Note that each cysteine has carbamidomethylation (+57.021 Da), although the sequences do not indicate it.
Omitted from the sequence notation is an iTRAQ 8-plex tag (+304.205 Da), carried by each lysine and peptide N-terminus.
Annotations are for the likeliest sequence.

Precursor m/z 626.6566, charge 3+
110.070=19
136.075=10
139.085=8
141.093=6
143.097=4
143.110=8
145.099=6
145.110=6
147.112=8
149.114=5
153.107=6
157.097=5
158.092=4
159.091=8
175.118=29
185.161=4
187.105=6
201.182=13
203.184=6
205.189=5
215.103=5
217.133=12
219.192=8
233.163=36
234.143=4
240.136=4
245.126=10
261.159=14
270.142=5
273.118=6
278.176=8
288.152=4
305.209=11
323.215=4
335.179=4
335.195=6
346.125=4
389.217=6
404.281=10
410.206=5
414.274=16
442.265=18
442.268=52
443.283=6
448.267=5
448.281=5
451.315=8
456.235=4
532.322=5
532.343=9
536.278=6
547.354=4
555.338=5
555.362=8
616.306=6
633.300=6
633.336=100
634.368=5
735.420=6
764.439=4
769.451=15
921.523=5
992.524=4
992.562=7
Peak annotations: 175.118 is y1, 389.217 is y3, 536.278 is y4, 633.336 is y5, 442.268 is b1, 555.362 is b2, 278.176 is b2(2+), 769.451 is b4, 158.092 is y1-NH3, 273.118 is y2-NH3, 616.306 is y5-NH3, 414.274 is a1, 187.105 is int VD-CO, 215.103 is int VD, 217.133 is int PF-CO, 245.126 is int PF, 346.125 is int DET, 110.070 is immonium H
Match: HLVDETMDPFVDR
Posterior probability: 0.90
Error: +9.8 ppm; Explained intensity: 49%; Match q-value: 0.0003; Protein: Nucleoporin NUP188 (NUP188, A0ABI8AIF9); Precursor neutral mass: 1876.948 Da; Order not shown by the fragments: V3-D4, E5-D8, V11-D12

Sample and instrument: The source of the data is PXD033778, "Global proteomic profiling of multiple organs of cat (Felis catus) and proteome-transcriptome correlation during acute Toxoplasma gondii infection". The origin of the sample is Felis catus. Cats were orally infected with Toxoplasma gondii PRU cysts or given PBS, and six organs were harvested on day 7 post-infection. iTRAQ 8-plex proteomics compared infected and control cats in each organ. The sample: time: 7 days post-infection. Digestion enzyme: trypsin. The mass spectrometer used for acquisition was TripleTOF 5600.